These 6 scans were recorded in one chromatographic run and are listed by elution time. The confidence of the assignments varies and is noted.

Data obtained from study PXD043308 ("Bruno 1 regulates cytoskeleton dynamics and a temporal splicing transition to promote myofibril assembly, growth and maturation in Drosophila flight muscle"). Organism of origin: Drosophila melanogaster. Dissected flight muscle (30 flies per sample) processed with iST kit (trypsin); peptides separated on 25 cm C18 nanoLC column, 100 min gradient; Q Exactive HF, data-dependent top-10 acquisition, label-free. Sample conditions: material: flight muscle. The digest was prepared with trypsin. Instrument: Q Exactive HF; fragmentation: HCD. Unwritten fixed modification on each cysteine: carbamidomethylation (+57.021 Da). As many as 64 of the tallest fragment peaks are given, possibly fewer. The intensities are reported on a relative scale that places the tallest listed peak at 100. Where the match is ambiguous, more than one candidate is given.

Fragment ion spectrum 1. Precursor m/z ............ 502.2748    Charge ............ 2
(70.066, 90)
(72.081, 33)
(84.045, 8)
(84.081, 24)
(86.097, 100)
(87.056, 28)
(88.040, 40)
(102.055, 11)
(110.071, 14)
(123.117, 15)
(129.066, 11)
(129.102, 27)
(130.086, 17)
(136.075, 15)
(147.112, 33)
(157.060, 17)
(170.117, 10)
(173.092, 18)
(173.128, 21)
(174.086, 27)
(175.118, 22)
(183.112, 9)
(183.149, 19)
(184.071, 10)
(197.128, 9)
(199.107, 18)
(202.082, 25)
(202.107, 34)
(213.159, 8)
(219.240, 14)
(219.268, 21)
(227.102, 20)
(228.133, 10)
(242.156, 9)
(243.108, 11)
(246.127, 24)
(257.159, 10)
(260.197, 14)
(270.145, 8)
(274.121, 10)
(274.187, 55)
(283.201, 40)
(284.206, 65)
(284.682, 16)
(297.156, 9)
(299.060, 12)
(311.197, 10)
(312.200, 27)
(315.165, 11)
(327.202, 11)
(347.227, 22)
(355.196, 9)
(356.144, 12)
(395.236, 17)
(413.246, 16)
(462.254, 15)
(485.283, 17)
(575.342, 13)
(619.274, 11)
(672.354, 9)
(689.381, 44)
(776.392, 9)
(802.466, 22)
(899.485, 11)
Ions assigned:
70.066 P immonium
84.045 E-H2O immonium
84.081 K-NH3 immonium
86.097 L/I immonium
87.056 a1
102.055 E immonium
129.102 y1-H2O
130.086 y1-NH3
147.112 y1
174.086 a2
184.071 b2-H2O
202.082 b2
297.156 b3-H2O
315.165 b3
327.202 int. PKT
672.354 y6-NH3
689.381 y6
802.466 y7
First choice: NSLSPKTEK
How sure: 30%

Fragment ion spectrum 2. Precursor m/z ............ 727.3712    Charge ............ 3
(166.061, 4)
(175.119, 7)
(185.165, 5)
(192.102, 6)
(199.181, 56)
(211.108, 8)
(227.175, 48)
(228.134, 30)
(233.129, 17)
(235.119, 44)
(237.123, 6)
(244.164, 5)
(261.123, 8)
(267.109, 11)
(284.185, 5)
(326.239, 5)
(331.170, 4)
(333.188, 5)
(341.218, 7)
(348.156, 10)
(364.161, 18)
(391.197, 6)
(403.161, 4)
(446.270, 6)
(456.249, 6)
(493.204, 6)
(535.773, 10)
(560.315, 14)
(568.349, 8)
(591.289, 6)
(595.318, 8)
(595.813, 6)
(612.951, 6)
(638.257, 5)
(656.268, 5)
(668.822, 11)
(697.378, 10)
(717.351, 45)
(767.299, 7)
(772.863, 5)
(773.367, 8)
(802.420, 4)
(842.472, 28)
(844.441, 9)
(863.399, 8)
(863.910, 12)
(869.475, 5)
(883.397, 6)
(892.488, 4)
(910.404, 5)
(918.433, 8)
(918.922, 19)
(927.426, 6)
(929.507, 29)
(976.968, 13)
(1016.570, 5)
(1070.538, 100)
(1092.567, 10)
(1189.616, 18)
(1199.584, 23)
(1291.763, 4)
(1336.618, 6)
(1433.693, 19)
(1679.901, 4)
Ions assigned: no assignments
First choice: no confident match

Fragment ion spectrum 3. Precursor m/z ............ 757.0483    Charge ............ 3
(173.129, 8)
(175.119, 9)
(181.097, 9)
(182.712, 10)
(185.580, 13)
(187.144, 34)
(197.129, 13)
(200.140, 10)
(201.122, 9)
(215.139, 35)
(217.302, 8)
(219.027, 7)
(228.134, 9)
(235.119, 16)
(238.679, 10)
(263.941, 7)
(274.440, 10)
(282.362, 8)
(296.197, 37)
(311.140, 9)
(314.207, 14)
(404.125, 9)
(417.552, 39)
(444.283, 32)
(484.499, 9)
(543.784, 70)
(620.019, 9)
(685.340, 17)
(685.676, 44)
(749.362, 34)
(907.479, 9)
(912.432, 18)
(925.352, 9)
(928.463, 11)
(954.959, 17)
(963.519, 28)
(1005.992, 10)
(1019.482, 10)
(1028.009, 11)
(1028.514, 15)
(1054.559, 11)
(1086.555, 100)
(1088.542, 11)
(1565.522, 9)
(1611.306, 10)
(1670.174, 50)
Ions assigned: no assignments
First choice: none found

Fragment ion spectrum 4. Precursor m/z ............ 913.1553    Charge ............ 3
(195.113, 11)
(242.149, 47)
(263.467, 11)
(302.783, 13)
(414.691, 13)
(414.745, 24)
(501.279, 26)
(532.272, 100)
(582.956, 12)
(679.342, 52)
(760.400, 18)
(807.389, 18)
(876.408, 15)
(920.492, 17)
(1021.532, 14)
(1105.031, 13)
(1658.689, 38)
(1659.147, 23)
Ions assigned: no assignments
First choice: none found

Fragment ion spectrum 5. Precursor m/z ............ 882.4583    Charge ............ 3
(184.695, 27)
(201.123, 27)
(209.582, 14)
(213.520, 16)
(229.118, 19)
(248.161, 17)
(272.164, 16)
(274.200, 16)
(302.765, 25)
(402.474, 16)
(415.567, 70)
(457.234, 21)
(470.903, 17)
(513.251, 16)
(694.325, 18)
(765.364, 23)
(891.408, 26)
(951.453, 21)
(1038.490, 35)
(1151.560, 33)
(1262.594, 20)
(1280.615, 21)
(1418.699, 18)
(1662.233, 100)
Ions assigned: no assignments
First choice: unidentified

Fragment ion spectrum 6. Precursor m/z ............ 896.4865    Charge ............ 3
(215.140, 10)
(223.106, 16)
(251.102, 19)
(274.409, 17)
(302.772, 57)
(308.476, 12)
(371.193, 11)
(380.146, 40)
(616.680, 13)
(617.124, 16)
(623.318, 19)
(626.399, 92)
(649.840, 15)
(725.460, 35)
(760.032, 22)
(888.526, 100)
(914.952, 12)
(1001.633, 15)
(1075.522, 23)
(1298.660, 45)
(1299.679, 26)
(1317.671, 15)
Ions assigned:
371.193 int. LEQ
626.399 y5
725.460 y6
888.526 y7
1001.633 y8
1075.522 b9
1298.660 b12-H2O
First choice: FPEVELCTVLGALEQLYVPIQLR
How sure: 60%